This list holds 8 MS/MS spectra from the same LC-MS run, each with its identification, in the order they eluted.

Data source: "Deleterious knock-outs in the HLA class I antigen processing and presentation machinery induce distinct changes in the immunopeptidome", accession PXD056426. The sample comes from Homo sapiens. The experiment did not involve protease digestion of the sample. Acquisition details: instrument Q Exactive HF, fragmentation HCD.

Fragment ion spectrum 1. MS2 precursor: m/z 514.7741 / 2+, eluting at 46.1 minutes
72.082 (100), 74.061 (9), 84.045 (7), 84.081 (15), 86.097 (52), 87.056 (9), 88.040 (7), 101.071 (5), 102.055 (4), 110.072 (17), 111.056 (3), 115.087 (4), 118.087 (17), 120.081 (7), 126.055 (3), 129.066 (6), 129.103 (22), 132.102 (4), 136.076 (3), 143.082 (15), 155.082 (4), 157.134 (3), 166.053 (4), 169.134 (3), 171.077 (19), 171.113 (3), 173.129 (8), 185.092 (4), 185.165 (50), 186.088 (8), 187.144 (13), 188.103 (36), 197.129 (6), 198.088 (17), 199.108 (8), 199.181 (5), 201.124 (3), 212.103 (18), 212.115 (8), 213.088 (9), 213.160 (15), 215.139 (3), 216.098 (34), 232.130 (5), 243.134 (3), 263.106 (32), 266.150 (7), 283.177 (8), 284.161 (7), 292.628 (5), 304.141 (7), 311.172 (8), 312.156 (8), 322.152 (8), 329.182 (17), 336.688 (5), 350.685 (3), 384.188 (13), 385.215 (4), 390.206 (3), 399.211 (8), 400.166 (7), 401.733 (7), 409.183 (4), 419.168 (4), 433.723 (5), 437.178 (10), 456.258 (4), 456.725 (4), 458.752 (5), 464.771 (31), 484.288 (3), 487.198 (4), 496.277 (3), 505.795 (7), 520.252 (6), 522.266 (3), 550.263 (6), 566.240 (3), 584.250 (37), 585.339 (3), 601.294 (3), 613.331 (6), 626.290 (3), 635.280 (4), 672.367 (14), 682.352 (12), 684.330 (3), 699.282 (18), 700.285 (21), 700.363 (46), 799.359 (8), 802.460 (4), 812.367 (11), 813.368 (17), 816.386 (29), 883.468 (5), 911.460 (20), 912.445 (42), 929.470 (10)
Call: VLDRESPNV (firm, 99%)
Error: +3.7 ppm | Intensity explained: 44% | Protein match: Cadherin-2 (CDH2, P19022)
Interpreted peaks: 72.082: immonium V | 86.097: immonium L/I | 185.165: a2 | 700.363: b6 | 912.445: y8-NH3 | 816.386: y7 | 911.460: b8 | 118.087: y1 | 329.182: y3 | 213.160: b2 | 672.367: a6 | 682.352: b6-H2O | 929.470: y8 | 87.056: immonium N | 311.172: y3-H2O | 312.156: y3-NH3 | 799.359: y7-NH3 | 399.211: b7 2+ | 84.045: immonium E-H2O | 88.040: immonium D | 613.331: b5 | 232.130: y2 | 883.468: a8 | 102.055: immonium E | 456.725: y8-NH3 2+ | 484.288: b4 | 350.685: b6 2+ | 585.339: a5 | 390.206: b7-H2O 2+ | 684.330: y6-NH3

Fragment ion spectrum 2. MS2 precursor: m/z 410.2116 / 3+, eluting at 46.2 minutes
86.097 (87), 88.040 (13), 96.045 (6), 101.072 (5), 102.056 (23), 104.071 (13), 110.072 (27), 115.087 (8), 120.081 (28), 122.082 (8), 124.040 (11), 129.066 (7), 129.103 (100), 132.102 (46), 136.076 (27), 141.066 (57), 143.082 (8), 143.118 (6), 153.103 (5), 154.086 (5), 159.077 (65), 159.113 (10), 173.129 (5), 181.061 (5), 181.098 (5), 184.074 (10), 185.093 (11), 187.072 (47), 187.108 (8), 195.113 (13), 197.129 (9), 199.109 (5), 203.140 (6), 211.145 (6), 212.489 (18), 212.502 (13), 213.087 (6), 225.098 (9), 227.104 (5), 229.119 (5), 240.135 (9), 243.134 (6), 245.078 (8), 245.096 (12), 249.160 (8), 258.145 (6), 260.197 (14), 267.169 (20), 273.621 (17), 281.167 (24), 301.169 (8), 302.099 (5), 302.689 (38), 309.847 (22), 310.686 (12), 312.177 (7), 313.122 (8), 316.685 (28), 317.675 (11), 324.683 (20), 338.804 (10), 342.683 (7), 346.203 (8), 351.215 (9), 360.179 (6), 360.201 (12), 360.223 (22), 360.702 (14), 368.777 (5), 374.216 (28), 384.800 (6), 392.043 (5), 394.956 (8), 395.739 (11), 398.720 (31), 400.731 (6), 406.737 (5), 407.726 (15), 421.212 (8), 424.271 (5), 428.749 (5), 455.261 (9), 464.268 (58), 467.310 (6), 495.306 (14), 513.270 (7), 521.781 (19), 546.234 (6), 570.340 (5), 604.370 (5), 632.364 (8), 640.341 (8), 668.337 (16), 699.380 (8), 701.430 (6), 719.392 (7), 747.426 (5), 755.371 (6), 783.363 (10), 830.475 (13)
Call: GEDPEERGVKL (firm, 99%)
Error: +2.8 ppm | Intensity explained: 31% | Protein match: Presenilin-1 (PSEN1, P49768)
Interpreted peaks: 86.097: immonium L/I | 159.077: a2 | 464.268: y8 2+ | 187.072: b2 | 132.102: y1 | 102.056: immonium E | 309.847: y8 3+ | 521.781: y9 2+ | 668.337: internal-PEERGV | 260.197: y2 | 830.475: y7 | 88.040: immonium D | 455.261: y8-H2O 2+ | 513.270: y9-NH3 2+ | 701.430: y6 | 406.737: y7-H2O 2+ | 302.099: b3

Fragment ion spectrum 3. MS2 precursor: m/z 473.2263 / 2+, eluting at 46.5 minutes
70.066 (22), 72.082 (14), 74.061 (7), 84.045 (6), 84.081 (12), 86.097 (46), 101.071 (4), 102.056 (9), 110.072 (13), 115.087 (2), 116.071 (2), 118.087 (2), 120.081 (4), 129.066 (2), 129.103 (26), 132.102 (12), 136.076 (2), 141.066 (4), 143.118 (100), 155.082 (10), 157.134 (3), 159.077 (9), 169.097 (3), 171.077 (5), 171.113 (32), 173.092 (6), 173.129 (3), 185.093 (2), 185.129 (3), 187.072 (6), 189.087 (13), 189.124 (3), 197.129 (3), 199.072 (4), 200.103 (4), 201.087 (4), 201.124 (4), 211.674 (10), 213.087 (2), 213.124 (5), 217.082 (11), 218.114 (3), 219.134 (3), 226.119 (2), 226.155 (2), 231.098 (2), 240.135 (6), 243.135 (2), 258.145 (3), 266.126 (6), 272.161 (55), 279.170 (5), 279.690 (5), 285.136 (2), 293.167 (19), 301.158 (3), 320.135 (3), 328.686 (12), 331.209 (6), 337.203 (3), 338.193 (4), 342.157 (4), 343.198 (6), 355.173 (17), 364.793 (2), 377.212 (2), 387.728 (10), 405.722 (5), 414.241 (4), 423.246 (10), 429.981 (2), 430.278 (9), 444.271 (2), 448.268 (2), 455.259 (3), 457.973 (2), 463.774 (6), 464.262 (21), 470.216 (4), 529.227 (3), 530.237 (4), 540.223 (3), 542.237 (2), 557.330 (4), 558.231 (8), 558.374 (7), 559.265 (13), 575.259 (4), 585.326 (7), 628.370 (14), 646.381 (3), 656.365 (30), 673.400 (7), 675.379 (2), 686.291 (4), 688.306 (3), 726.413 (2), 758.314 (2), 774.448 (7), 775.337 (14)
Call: GLSEGFHQA (good, 90%)
Error: +3.0 ppm | Intensity explained: 35% | Protein match: DNA (cytosine-5)-methyltransferase 1 (DNMT1, P26358)
Interpreted peaks: 143.118: a2 | 86.097: immonium L/I | 171.113: b2 | 355.173: y3 | 775.337: y7 | 110.072: immonium H | 559.265: y5 | 102.056: immonium E | 84.045: immonium E-H2O | 240.135: b3-H2O | 342.157: internal-GFH | 470.216: internal-GFHQ | 201.087: y2-NH3 | 101.071: immonium Q | 120.081: immonium F | 200.103: y2-H2O | 258.145: b3 | 218.114: y2 | 688.306: y6 | 542.237: y5-NH3 | 758.314: y7-NH3

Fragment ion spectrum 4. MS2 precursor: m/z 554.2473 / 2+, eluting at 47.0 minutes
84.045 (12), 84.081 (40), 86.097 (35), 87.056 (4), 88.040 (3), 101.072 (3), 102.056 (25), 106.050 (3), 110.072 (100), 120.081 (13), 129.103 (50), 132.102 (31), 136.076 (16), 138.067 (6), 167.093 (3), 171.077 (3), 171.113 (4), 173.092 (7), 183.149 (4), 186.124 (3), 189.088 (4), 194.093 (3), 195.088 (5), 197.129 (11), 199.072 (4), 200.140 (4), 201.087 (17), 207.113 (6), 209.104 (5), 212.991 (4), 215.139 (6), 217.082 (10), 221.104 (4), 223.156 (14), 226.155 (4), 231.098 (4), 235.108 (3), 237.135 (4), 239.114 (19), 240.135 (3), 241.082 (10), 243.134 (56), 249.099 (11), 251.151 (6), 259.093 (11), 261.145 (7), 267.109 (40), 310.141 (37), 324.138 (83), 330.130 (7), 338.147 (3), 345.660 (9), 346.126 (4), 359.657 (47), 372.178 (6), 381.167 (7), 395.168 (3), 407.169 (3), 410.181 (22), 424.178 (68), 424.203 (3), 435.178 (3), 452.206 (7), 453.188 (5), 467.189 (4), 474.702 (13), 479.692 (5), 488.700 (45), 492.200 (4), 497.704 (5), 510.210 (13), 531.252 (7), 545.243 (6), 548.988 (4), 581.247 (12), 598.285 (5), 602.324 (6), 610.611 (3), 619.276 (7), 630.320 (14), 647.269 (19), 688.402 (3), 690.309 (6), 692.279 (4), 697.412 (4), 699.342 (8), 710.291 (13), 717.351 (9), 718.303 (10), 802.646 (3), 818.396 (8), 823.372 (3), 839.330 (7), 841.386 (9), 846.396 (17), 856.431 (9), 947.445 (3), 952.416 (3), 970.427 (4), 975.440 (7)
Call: HEWGHAEEL (firm, 99%)
Error: +1.7 ppm | Intensity explained: 62% | Protein match: Caspase recruitment domain-containing protein 10 (CARD10, Q9BWT7)
Interpreted peaks: 110.072: immonium H | 324.138: b5 2+ | 424.178: b7 2+ | 243.134: y2-H2O | 359.657: b6 2+ | 488.700: b8 2+ | 267.109: b2 | 86.097: immonium L/I | 132.102: y1 | 102.056: immonium E | 647.269: b5 | 239.114: a2 | 201.087: internal-AE | 510.210: b4 | 84.045: immonium E-H2O | 259.093: internal-EE | 249.099: b2-H2O | 241.082: internal-EE-H2O | 718.303: b6 | 841.386: y7 | 173.092: internal-AE-CO | 619.276: a5 | 452.206: internal-WGHA | 381.167: internal-WGH | 261.145: y2 | 330.130: internal-AEE | 545.243: precursor-H2O 2+ | 690.309: a6 | 372.178: y3-H2O | 453.188: b3 | 479.692: b8-H2O 2+ | 209.104: internal-HA | 598.285: y5 | 195.088: internal-GH | 231.098: internal-EE-CO | 970.427: y8 | 467.189: internal-HAEE | 492.200: b4-H2O | 952.416: y8-H2O | 823.372: y7-H2O | 435.178: b3-H2O | 395.168: internal-GHAE | 167.093: internal-GH-CO | 338.147: internal-HAE

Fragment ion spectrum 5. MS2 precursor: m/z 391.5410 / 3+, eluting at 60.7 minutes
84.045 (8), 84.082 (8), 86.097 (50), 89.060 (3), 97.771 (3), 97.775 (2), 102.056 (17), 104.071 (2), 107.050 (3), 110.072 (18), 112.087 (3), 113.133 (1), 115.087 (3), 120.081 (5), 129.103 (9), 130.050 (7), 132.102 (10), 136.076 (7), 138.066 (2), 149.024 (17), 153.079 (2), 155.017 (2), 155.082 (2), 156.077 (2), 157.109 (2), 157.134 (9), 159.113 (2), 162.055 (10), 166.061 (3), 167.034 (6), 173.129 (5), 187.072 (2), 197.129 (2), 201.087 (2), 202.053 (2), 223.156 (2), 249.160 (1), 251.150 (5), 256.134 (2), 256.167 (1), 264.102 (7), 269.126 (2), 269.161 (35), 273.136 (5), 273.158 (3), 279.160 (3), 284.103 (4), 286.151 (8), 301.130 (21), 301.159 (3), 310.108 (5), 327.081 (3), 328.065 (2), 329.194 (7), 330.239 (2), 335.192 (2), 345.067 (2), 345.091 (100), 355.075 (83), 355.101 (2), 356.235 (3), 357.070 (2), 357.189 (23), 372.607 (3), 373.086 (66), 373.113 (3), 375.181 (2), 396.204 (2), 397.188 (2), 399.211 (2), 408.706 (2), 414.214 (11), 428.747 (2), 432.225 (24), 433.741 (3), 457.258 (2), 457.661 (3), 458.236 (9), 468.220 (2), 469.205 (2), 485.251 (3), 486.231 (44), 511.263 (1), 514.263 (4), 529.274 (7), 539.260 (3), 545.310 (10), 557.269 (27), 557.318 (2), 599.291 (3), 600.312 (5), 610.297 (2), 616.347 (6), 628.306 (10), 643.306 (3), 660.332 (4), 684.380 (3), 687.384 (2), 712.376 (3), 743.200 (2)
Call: REAEAAIYHL (firm, 99%)
Error: +2.2 ppm | Intensity explained: 43% | Protein match: Pyruvate kinase PKM (PKM, P14618)
Interpreted peaks: 86.097: immonium L/I | 486.231: b4 | 269.161: y2 | 557.269: b5 | 432.225: y3 | 357.189: b3 | 110.072: immonium H | 102.056: immonium E | 414.214: y3-H2O | 628.306: b6 | 132.102: y1 | 545.310: y4 | 458.236: a4 | 286.151: b2 | 84.045: immonium E-H2O | 136.076: immonium Y | 529.274: a5 | 329.194: a3 | 616.347: y5 | 600.312: a6 | 251.150: y2-H2O | 485.251: internal-AIYH | 539.260: b5-H2O | 273.158: y4 2+ | 112.087: immonium R-NH3 | 687.384: y6 | 610.297: b6-H2O | 468.220: b4-H2O | 469.205: b4-NH3 | 269.126: b2-NH3 | 256.167: internal-AAI

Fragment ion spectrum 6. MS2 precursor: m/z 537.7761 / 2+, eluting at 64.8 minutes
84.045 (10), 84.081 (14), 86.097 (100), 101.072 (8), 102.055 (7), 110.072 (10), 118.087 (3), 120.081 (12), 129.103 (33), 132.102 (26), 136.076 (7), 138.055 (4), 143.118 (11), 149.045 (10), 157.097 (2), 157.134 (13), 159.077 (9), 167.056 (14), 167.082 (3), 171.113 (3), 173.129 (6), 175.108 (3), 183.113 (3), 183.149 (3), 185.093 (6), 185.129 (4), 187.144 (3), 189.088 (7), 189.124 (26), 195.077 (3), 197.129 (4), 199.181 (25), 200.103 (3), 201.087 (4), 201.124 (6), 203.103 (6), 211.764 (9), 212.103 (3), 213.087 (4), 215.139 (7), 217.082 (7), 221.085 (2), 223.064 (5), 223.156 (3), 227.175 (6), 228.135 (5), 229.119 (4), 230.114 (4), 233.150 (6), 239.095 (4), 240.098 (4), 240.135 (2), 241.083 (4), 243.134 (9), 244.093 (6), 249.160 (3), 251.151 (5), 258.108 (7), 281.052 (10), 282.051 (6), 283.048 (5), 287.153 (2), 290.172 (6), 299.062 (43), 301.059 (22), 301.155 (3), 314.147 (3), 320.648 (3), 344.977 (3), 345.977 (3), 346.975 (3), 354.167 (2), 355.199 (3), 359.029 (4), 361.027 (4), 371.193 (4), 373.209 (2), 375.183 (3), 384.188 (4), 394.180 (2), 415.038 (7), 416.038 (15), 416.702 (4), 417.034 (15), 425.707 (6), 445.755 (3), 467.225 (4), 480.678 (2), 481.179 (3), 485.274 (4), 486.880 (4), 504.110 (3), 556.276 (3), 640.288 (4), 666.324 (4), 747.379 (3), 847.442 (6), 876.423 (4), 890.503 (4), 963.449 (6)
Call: QEINAQTTGL (firm, 99%)
Error: +2.2 ppm | Intensity explained: 30% | Protein match: Death domain-containing protein CRADD (CRADD, P78560)
Interpreted peaks: 86.097: immonium L/I | 189.124: y2 | 132.102: y1 | 84.045: immonium E-H2O | 101.072: a1 | 102.055: immonium E | 258.108: b2 | 290.172: y3 | 230.114: a2 | 240.098: b2-H2O | 666.324: b6-H2O | 241.083: b2-NH3 | 371.193: b3 | 467.225: b4-H2O | 314.147: internal-NAQ | 556.276: b5 | 171.113: y2-H2O | 354.167: b3-NH3 | 373.209: y4-H2O

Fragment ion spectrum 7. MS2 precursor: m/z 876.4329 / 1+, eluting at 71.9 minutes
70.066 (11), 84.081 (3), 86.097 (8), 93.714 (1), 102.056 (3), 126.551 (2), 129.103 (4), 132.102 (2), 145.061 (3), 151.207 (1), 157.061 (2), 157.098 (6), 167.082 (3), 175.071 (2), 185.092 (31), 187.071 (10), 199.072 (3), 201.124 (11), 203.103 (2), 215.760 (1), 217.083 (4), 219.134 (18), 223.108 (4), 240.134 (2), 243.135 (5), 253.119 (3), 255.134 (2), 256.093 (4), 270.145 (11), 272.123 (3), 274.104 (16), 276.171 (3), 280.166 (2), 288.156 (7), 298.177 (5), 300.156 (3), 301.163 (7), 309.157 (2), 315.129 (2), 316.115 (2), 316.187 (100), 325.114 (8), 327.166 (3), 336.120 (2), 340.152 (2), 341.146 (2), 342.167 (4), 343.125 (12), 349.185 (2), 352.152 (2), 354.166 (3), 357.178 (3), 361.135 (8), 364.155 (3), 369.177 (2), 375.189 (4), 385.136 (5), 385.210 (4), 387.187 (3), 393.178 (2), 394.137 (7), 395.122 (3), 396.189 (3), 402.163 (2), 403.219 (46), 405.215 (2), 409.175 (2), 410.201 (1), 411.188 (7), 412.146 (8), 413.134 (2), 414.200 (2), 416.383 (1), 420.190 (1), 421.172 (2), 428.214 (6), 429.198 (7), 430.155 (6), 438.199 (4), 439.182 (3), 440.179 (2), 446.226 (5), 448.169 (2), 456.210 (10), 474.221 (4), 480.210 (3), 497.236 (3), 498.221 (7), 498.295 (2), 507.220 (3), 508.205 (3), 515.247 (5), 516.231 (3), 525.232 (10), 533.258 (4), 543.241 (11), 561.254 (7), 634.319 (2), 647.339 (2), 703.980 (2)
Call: GESSLSPSL (firm, 99%)
Error: +2.3 ppm | Intensity explained: 63% | Protein match: Ubiquitin carboxyl-terminal hydrolase 9X (USP9X, Q93008)
Interpreted peaks: 316.187: y3 | 403.219: y4 | 185.092: internal-SP | 219.134: y2 | 274.104: b3 | 343.125: b4-H2O | 201.124: y2-H2O | 70.066: immonium P | 543.241: b6-H2O | 270.145: internal-SSL-H2O | 456.210: b5-H2O | 187.071: b2 | 361.135: b4 | 86.097: immonium L/I | 561.254: b6 | 288.156: internal-SSL | 157.098: internal-SP-CO | 446.226: a5 | 298.177: y3-H2O | 474.221: b5 | 533.258: a6 | 385.210: y4-H2O | 217.083: internal-ES | 375.189: internal-SSLS | 272.123: internal-SPS | 167.082: internal-SP-H2O | 199.072: internal-ES-H2O | 102.056: immonium E | 498.295: y5-H2O | 157.061: internal-SS-H2O | 132.102: y1 | 175.071: internal-SS

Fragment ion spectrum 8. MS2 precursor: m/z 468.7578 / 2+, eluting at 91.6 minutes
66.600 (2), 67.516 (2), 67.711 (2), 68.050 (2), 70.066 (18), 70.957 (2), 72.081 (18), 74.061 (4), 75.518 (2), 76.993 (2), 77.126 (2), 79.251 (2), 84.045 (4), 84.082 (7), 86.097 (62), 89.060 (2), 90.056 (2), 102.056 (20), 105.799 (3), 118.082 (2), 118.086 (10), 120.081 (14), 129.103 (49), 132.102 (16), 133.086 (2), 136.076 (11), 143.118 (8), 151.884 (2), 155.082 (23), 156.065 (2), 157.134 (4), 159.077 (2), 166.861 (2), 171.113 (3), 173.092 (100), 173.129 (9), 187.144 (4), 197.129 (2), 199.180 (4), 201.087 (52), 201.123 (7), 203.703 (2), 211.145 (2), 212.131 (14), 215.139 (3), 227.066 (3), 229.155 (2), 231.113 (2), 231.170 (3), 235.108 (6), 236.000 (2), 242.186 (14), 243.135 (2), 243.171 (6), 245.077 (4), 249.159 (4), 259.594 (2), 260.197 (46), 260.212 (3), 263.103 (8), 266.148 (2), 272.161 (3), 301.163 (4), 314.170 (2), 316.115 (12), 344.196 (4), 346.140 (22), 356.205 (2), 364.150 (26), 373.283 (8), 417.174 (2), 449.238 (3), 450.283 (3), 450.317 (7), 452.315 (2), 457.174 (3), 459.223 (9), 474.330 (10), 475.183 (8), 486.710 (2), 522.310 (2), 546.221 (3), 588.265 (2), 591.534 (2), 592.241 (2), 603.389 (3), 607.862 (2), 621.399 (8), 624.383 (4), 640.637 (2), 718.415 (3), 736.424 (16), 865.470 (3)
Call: AEDFTIKL (firm, 99%)
Error: +5.0 ppm | Intensity explained: 61% | Protein match: PAS domain-containing serine/threonine-protein kinase (PASK, Q96RG2)
Interpreted peaks: 173.092: a2 | 86.097: immonium L/I | 201.087: b2 | 260.197: y2 | 364.150: internal-DFT | 346.140: internal-DFT-H2O | 102.056: immonium E | 736.424: y6 | 132.102: y1 | 120.081: immonium F | 242.186: y2-H2O | 316.115: b3 | 474.330: y4 | 373.283: y3 | 621.399: y5 | 263.103: internal-DF | 84.082: immonium K-NH3 | 243.171: y2-NH3 | 235.108: internal-DF-CO | 187.144: internal-TI-CO | 74.061: immonium T | 84.045: immonium E-H2O | 245.077: internal-ED | 865.470: y7 | 718.415: y6-H2O | 603.389: y5-H2O | 546.221: b5-H2O | 215.139: internal-TI | 227.066: internal-ED-H2O | 197.129: internal-TI-H2O | 229.155: y4-NH3 2+